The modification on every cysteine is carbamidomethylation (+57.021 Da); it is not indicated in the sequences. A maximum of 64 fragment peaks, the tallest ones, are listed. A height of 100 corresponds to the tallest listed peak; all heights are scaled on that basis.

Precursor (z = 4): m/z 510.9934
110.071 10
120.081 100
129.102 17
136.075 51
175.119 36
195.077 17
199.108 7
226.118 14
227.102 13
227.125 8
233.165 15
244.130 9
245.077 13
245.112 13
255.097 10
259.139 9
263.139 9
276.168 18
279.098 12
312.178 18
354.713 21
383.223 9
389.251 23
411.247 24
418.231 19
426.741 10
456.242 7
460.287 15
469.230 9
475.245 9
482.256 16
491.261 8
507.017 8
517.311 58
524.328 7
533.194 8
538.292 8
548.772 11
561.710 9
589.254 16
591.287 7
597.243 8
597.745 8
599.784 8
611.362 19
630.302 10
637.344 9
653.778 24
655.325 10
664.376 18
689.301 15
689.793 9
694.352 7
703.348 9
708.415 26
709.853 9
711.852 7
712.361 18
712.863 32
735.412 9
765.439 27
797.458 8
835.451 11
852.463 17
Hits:
- LADM(ox)QHAHQEEAFGALTR | probable
Chemical formula: C86H133N27O29S
Calculated mass: 2039.9483 Da
Mass error: -1.9 ppm
Bonds covered: 8 of 17
Species: Toxoplasma gondii
Fragment assignments: {"110.07": "H immonium", "120.08": "F immonium", "175.12": "y1", "259.14": "y2-NH3", "276.17": "y2", "389.25": "y3", "460.29": "y4", "517.31": "y5", "589.25": "b10++", "653.78": "b11++", "664.38": "y6", "689.30": "b12++", "735.41": "y7"}

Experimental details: The sample was taken from Toxoplasma gondii ME49. Experimental condition: strain: ME49; extract: in-gel tryptic digest. Peptides were generated by digestion with trypsin. Measured on Orbitrap Eclipse.